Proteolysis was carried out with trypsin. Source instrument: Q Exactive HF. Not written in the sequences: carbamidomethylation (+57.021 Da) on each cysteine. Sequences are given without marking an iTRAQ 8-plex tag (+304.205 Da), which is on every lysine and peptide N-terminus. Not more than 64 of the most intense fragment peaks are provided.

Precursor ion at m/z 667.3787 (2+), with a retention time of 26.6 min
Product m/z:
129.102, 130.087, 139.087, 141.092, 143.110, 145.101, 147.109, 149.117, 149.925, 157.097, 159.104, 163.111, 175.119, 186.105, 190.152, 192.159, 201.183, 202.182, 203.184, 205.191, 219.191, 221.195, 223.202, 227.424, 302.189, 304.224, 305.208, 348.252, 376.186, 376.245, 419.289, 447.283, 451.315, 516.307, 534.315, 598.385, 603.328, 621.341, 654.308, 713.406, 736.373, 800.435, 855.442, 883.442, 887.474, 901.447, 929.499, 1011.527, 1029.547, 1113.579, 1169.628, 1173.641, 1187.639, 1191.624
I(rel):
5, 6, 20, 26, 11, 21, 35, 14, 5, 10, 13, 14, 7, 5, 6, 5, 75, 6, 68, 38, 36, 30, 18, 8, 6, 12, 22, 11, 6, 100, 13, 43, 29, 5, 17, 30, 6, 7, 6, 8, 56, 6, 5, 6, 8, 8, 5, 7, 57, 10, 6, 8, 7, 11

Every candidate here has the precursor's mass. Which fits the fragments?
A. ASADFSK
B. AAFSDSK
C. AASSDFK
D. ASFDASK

Candidate C: AASSDFK. Looking at matched b and y ions, we get 5 for A, 5 for B, 11 for C and 3 for D.

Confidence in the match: secure, 99%
Fragment matches: 305.208 intact tag | 348.252 a1 | 376.245 b1 | 419.289 a2 | 447.283 b2 | 451.315 y1 | 516.307 b3-H2O | 534.315 b3 | 598.385 y2 | 603.328 b4-H2O | 621.341 b4 | 713.406 y3 | 736.373 b5 | 800.435 y4 | 855.442 a6 | 883.442 b6 | 887.474 y5